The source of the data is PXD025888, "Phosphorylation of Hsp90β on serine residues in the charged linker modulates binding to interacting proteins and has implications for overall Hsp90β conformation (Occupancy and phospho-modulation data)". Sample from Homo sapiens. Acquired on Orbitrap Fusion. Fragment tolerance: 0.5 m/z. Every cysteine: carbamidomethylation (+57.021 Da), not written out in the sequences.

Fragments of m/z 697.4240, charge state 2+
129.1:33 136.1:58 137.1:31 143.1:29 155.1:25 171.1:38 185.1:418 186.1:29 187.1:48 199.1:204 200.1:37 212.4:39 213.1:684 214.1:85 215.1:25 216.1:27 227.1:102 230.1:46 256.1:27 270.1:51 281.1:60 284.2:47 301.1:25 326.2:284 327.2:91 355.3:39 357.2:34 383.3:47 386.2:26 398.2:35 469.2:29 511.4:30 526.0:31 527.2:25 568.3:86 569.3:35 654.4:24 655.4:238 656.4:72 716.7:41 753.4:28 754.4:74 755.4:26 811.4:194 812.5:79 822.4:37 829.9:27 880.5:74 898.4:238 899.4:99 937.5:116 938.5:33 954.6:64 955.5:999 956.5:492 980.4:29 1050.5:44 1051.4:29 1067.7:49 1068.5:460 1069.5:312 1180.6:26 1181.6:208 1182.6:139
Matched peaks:
* 256.1 = y2 +AR(+10)
* 327.2 = y3 +A
* 398.2 = y4 +A
* 511.4 = y5 +L
* 568.3 = y6 +G
* 655.4 = y7 +S
* 754.4 = y8 +V
* 811.4 = y9 +G
* 898.4 = y10 +S
* 955.5 = y11 +G
* 1068.5 = y12 +I
* 1181.6 = y13 +I
* 213.1 = b2 +VI
* 326.2 = b3 +I
* 1067.7 = b12
* 880.5 = y10-H2O
* 937.5 = y11-H2O
* 185.1 = y1 or a2
* 569.3 = y6 isotope
* 656.4 = y7 isotope
* 755.4 = y8 isotope
* 812.5 = y9 isotope
* 899.4 = y10 isotope
* 956.5 = y11 isotope
* 1069.5 = y12 isotope
* 1182.6 = y13 isotope
Best hit: VIIIGSGVSGLAAAR(+10) (confidence 0.99)
Error: +0.5 ppm; Intensity explained: 77%; Cleavages seen: 12 of 14; Species: Homo sapiens